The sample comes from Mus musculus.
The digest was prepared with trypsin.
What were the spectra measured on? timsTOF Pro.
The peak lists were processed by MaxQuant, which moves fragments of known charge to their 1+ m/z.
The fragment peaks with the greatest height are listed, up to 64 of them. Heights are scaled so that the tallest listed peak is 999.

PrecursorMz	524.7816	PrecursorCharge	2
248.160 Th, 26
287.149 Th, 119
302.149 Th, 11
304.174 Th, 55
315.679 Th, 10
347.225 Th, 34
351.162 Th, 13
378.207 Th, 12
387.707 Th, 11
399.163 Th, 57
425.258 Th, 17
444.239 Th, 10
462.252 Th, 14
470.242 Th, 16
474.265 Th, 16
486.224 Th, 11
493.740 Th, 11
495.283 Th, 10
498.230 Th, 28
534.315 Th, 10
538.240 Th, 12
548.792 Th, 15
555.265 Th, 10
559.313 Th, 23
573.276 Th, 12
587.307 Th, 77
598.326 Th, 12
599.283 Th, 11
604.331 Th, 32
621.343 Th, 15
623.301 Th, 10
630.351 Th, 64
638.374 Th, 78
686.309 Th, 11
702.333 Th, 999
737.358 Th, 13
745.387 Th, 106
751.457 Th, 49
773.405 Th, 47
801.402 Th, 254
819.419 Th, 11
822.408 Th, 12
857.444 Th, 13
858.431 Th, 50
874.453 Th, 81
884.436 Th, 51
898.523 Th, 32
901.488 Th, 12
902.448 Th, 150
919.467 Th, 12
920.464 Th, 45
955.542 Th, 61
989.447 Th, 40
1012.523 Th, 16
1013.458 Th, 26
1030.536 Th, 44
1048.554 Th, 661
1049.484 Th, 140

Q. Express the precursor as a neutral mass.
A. 1047.549 Da, found by subtracting 1.00728 from the m/z and multiplying the difference by 2.

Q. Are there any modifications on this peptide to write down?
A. Negative.

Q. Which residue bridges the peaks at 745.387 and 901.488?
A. The spacing comes out at 156.101. That corresponds to arginine (R), residue mass 156.101.

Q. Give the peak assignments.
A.
y2+	248.160
b2-NH3+	287.149
b2+	304.174
y3+	347.225
int(PWD)	399.163
y4-H2O+	444.239
y4+	462.252
int(PWDV)	498.230
int(RPWD)	555.265
a4+	559.313
b4+	587.307
int(PWDVT)	599.283
b5+	702.333
y6+	745.387
a6+	773.405
b6+	801.402
a7+	874.453
b7-H2O+	884.436
y7+	901.488
b7+	902.448
parent+	1048.554

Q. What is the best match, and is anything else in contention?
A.
1. FRPWDVTK | almost certain

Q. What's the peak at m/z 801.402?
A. m/z 801.402 corresponds to b6+, i.e. the first 6 residues (FRPWDV), charge 1+.

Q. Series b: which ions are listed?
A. b2, b4, b5, b6 and b7.